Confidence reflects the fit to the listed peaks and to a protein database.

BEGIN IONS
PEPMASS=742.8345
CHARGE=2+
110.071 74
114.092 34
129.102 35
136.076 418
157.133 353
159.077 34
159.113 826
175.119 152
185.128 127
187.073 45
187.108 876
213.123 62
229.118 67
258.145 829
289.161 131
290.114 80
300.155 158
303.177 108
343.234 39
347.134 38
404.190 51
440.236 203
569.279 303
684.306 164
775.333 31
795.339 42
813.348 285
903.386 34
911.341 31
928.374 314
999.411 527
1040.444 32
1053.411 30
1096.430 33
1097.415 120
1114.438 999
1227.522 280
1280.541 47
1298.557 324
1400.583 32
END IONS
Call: SVAIDADEDEHQR - 99%
Theoretical neutral mass: 1483.6539 Da
Intensity explained: 87%
Neutral mass: 1483.654 Da
Peptide ends: one end was not made by the enzyme
Order not shown by the fragments: S1-V2
Peak identities:
ion	m/z
imm H	110.071
internal-AI-CO	157.133
internal-DA-CO	159.077
a2	159.113
y1	175.119
internal-AI	185.128
internal-DA	187.073
b2	187.108
internal-ID	229.118
b3	258.145
internal-AID	300.155
y2	303.177
y3	440.236
y4	569.279
y5	684.306
y6-H2O	795.339
y6	813.348
y7-NH3	911.341
y7	928.374
y8	999.411
y9-H2O	1096.430
y9-NH3	1097.415
y9	1114.438
y10	1227.522
y11-H2O	1280.541
y11	1298.557

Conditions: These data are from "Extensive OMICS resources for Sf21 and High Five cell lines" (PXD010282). The study's record names Spodoptera frugiperda and Trichoplusia ni. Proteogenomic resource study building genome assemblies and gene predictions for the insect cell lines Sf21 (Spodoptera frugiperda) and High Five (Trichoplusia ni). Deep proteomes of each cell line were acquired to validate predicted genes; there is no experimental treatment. Recorded for this sample: strain: Sf21; material: cells; extract: tryptic peptides, high pH reversed-phase prefractionated; method: MaxQuant Andromeda peak list, HCD FTMS. The peptides result from digestion with trypsin. Note that fragments of known charge are reported as if singly charged.